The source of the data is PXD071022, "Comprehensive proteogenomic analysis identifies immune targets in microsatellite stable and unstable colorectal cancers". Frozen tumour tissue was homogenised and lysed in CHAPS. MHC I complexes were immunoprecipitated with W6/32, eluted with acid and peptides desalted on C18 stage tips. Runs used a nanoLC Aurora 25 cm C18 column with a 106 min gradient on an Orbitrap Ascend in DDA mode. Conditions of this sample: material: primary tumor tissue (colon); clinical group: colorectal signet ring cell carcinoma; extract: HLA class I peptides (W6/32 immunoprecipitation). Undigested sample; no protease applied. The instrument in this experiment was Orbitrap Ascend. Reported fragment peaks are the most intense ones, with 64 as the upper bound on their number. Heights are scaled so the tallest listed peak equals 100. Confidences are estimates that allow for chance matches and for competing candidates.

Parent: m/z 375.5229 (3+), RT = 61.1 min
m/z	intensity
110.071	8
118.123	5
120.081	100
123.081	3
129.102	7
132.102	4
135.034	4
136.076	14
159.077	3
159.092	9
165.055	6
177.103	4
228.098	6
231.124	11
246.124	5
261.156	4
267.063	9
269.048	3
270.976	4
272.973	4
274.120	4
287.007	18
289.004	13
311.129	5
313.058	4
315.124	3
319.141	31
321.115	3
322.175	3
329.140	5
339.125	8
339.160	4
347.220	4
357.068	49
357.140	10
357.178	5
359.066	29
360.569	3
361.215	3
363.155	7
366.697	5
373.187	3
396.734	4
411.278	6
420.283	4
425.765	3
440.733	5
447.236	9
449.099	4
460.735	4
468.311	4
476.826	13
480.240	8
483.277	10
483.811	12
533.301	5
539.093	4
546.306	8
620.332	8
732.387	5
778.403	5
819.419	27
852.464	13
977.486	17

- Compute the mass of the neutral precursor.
  1123.547 Da; that is (m/z − 1.00728) times 3.

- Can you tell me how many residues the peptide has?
  9 amino acid residues.

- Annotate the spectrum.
  - Imm-F, 120.081
- y2, 319.141
- y6, 819.419
- y8, 977.486
- Imm-Y, 136.076
- Imm-W, 159.092
- y3, 447.236
- y4, 546.306
- y8-18(2+), 480.240
- Imm-H, 110.071
- SW-28 internal, 246.124
- y5, 732.387
- y5(2+), 366.697
- SW internal, 274.120
- a2, 177.103
- y7(2+), 460.735
- SWV internal, 373.187
- GT internal, 159.077

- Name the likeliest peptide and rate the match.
  FGTSWVKHY 99%